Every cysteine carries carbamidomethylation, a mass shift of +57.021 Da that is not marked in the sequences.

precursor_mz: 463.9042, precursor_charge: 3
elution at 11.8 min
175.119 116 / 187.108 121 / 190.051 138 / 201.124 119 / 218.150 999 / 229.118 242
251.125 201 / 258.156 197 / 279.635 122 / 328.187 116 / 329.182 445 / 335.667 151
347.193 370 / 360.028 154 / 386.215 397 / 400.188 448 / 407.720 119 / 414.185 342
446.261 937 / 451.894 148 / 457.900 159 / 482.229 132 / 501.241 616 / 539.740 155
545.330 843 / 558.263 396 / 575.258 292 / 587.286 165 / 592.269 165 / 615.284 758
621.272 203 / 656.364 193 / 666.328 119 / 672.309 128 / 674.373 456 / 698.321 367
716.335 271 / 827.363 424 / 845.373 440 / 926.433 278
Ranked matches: {"RTQDGGTEVVEAK": "99%"}
Chemical formula: C56H96N18O23 | Theoretical neutral mass: 1388.6896 Da | Error: +0.9 ppm | Intensity explained: 80% | Bonds covered: 10 of 12 | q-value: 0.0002 | Measured neutral mass: 1388.691 Da
Labelled peaks: 218.150 -> y2, 347.193 -> y3, 446.261 -> y4, 545.330 -> y5, 674.373 -> y6, 258.156 -> b2, 386.215 -> b3, 501.241 -> b4, 251.125 -> b4^2, 558.263 -> b5, 279.635 -> b5^2, 615.284 -> b6, 716.335 -> b7, 845.373 -> b8, 201.124 -> y2-NH3, 329.182 -> y3-H2O, 656.364 -> y6-H2O, 407.720 -> y8-H2O^2, 698.321 -> b7-H2O, 827.363 -> b8-H2O, 414.185 -> b8-H2O^2, 926.433 -> b9-H2O, 587.286 -> a6, 457.900 -> precursor-H2O^3, 229.118 -> int. EV, 328.187 -> int. EVV

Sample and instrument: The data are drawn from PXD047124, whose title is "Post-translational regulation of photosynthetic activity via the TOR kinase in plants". The sample material stems from Nicotiana benthamiana. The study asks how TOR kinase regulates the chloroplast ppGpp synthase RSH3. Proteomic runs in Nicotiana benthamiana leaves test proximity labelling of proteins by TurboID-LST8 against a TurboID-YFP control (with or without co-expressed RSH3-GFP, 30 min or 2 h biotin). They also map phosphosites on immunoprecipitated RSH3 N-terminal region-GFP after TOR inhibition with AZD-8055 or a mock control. Sample details: material: leaf; treatment: biotin labelling; time: 2 h; extract: streptavidin enrichment of biotinylated proteins. The protease used was trypsin. The spectra come from Q Exactive, and fragmentation was by HCD.